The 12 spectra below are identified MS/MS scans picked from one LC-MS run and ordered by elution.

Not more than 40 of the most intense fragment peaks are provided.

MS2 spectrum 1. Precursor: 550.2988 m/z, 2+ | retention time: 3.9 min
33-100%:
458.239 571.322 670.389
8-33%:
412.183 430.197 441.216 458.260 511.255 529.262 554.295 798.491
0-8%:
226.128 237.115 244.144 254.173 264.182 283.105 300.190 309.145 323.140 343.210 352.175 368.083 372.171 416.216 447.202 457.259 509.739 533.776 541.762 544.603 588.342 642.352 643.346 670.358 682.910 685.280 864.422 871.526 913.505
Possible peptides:
1) ADDKVLPGER (secure, 99%)
Interpreted peaks:
  458.239 y(4)
  571.322 y(5)
  670.389 y(6)
  798.491 y(7)
  913.505 y(8)
  457.259 y(8)++
  430.197 b(4)
  529.262 b(5)
  642.352 b(6)
  441.216 y(4)-NH3
  554.295 y(5)-NH3
  412.183 b(4)-H2O
  511.255 b(5)-H2O

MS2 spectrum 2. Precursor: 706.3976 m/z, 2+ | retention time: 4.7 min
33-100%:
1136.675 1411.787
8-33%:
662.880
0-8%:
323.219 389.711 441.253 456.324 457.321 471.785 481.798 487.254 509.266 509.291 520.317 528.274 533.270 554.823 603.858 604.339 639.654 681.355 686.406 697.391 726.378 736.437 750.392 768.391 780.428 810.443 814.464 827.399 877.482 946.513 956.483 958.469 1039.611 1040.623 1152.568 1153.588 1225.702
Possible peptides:
1) STSPPKQTEPVLK (secure, 99%)
Interpreted peaks:
  456.324 y(4)
  686.406 y(6)
  814.464 y(7)
  471.785 y(8)++
  1039.611 y(9)
  520.317 y(9)++
  1136.675 y(10)
  662.880 y(12)++
  726.378 b(7)
  956.483 b(9)
  1152.568 b(11)
  697.391 precursor-H2O++
  1411.787 precursor
  487.254 int(KQTE)
  681.355 int(PPKQTE)
  1040.623 y(9) iso1

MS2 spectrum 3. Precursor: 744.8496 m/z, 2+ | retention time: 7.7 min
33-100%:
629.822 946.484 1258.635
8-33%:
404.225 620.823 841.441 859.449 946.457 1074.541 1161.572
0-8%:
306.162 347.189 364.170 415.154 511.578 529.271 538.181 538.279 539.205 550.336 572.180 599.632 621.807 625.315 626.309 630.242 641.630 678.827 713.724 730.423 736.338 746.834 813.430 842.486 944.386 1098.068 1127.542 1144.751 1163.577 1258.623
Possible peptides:
1) [Gln->pyro-Glu]-QDTSQSPSSGLSQAL (probable, 90%)
Interpreted peaks:
  859.449 y(9)
  946.484 y(10)
  1074.541 y(11)
  1161.572 y(12)
  630.242 b(6)
  841.441 y(9)-H2O
  736.338 precursor-NH3++

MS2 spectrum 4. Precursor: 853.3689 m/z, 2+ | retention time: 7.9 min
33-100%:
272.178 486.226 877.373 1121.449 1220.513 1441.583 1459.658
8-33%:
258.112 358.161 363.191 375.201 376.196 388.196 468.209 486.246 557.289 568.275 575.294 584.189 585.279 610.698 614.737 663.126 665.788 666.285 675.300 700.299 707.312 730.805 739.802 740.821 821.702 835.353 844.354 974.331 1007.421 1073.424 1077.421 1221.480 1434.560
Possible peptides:
1) DLEQVDEM[Oxidation]DEVDPR (probable, 90%)
Interpreted peaks:
  877.373 y(7)
  1121.449 y(9)
  1220.513 y(10)
  358.161 b(3)
  486.226 b(4)
  1434.560 b(12)
  665.788 y(11)-H2O++
  730.805 y(12)-NH3++
  468.209 b(4)-H2O
  844.354 precursor-H2O++
  666.285 y(11)-H2O++ iso1

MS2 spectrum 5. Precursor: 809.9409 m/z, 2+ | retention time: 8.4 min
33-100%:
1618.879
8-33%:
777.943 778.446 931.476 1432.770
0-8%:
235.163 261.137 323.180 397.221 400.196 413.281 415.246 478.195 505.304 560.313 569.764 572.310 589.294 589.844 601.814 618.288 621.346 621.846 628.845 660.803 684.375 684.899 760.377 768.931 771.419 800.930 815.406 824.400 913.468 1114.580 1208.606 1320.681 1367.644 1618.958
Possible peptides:
1) SVLLM[Oxidation]KPEAELSASK (probable, 90%)
Interpreted peaks:
  505.304 y(5)
  931.476 y(9)
  1432.770 y(13)
  413.281 b(4)
  560.313 b(5)
  1114.580 b(10)
  913.468 y(9)-H2O
  684.375 b(13)-H2O++
  777.943 precursor-CH4SO++
  800.930 precursor-H2O++
  1618.879 precursor
  778.446 precursor-CH4SO++ iso1

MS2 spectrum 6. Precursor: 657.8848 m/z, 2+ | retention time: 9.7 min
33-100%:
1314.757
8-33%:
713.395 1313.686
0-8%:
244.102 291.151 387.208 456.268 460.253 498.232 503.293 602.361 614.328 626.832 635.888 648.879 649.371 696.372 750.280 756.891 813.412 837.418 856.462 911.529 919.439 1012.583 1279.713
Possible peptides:
1) RNLLTDVVTQR (probable, 90%)
Interpreted peaks:
  503.293 y(4)
  602.361 y(5)
  713.395 b(6)
  911.529 b(8)
  456.268 b(8)++
  1012.583 b(9)
  696.372 b(6)-NH3

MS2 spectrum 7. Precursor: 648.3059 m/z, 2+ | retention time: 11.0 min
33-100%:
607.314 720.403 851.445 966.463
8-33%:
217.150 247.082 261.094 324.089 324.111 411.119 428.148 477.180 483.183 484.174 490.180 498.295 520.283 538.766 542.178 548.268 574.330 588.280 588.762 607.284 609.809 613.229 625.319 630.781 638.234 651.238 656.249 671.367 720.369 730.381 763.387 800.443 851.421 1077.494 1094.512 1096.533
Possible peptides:
1) SNQDMLSIMEK (secure, 99%)
Interpreted peaks:
  520.283 y(4)
  607.314 y(5)
  720.403 y(6)
  851.445 y(7)
  966.463 y(8)
  1094.512 y(9)
  1077.494 y(9)-NH3
  538.766 y(9)-H2O++
  428.148 b(4)-NH3

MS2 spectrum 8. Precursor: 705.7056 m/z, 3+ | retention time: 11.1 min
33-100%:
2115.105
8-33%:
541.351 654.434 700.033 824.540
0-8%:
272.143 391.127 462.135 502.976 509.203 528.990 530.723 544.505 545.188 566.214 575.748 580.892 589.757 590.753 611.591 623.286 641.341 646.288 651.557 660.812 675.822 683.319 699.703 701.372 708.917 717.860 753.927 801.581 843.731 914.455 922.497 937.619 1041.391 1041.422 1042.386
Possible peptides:
1) RDPQGENEDHLGILGPVIR (probable, 90%)
Interpreted peaks:
  541.351 y(5)
  654.434 y(6)
  824.540 y(8)
  937.619 y(9)
  922.497 y(17)++
  683.319 b(6)
  1041.422 b(9)
  589.757 b(10)++
  646.288 b(11)++
  914.455 b(17)++
  699.703 precursor-H2O+++
  700.033 precursor-NH3+++
  2115.105 precursor

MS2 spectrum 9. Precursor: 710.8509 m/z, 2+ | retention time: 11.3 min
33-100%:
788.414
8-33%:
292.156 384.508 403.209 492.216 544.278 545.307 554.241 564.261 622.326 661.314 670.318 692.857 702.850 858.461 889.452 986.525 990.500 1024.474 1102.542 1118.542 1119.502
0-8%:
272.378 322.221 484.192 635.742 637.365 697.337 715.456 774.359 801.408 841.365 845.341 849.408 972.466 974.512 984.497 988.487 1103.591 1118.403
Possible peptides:
1) LGMETTGWQEIR (probable, 90%)
Interpreted peaks:
  545.307 y(4)
  788.414 y(6)
  889.452 y(7)
  990.500 y(8)

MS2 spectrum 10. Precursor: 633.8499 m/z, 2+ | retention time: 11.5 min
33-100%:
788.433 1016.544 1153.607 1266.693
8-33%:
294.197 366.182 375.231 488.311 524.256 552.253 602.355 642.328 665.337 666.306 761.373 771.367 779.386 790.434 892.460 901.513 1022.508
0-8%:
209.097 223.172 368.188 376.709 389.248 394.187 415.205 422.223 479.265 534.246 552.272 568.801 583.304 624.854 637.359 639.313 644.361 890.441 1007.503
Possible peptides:
1) LHDIWNLEVK (secure, 99%)
Interpreted peaks:
  375.231 y(3)
  488.311 y(4)
  602.355 y(5)
  788.433 y(6)
  901.513 y(7)
  1016.544 y(8)
  1153.607 y(9)
  366.182 b(3)
  479.265 b(4)
  665.337 b(5)
  779.386 b(6)
  892.460 b(7)
  568.801 y(9)-NH3++
  761.373 b(6)-H2O
  552.272 b(9)-NH3++
  1266.693 precursor

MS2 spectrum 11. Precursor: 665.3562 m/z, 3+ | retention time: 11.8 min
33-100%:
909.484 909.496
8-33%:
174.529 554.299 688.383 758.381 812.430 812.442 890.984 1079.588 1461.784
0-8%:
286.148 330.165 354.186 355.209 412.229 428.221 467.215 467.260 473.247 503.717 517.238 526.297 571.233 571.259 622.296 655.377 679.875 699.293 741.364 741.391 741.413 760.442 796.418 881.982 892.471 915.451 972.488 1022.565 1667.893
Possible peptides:
1) VDLGFSPAQGLPASQTHLR (probable, 90%)
Interpreted peaks:
  741.391 y(6)
  812.442 y(7)
  909.496 y(8)
  1022.565 y(9)
  1079.588 y(10)
  688.383 y(13)++
  915.451 b(9)
  972.488 b(10)
  892.471 y(8)-NH3
  679.875 y(13)-NH3++
  796.418 y(15)-H2O++
  881.982 y(17)-NH3++
  467.260 int(PAQGL)
  622.296 int(PASQTH)

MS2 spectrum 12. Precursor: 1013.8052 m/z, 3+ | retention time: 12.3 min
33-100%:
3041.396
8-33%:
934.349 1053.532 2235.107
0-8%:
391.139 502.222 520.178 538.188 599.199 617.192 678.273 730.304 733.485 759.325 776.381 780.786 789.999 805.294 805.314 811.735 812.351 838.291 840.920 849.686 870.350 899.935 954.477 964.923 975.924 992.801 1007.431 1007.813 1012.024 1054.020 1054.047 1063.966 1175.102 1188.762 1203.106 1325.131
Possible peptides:
1) GM[Oxidation]ADEDGLEPTIDKPPEDSQPLEMVGPR (probable, 90%)
Interpreted peaks:
  776.381 y(14)++
  954.477 y(17)++
  1053.532 y(19)++
  2235.107 y(20)
  1203.106 y(22)++
  1325.131 y(24)++
  520.178 b(5)
  805.294 b(8)
  934.349 b(9)
  1007.431 b(19)++
  617.192 b(6)-H2O
  870.350 b(9)-CH4SO
  1007.813 precursor-H2O+++

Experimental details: Peptides were produced with trypsin as the protease.